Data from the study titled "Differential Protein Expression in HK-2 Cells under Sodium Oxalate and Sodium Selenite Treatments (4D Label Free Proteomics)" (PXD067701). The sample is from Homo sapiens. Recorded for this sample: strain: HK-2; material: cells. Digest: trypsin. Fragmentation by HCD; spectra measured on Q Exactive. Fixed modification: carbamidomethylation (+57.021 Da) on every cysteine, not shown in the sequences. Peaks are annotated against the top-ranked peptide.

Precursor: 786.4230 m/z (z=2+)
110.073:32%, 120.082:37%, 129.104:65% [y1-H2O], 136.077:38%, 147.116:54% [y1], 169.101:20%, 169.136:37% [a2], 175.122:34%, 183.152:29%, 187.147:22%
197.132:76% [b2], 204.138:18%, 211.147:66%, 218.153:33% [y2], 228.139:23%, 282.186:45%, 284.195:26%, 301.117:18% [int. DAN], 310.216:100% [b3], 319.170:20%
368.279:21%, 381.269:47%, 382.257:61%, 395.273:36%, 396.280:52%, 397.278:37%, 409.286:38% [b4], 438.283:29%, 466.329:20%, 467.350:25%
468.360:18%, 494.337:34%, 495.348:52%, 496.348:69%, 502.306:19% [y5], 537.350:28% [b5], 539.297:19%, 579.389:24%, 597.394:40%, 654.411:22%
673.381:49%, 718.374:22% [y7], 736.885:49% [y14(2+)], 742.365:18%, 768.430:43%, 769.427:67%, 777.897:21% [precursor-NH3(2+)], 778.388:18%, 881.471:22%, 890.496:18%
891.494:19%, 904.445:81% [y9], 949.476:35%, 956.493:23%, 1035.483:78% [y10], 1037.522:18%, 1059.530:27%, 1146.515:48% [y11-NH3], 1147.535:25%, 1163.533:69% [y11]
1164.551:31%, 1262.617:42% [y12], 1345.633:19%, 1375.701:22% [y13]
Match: VPLVQMGETDANVAK [0.99]
Modified residues: none
Theoretical neutral mass: 1570.8025 Da
Error: +18.4 ppm
Explained intensity: 38%
Bond coverage: 10 of 14
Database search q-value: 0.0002
Measured neutral mass: 1570.831 Da
Cleavage: one end was not made by the enzyme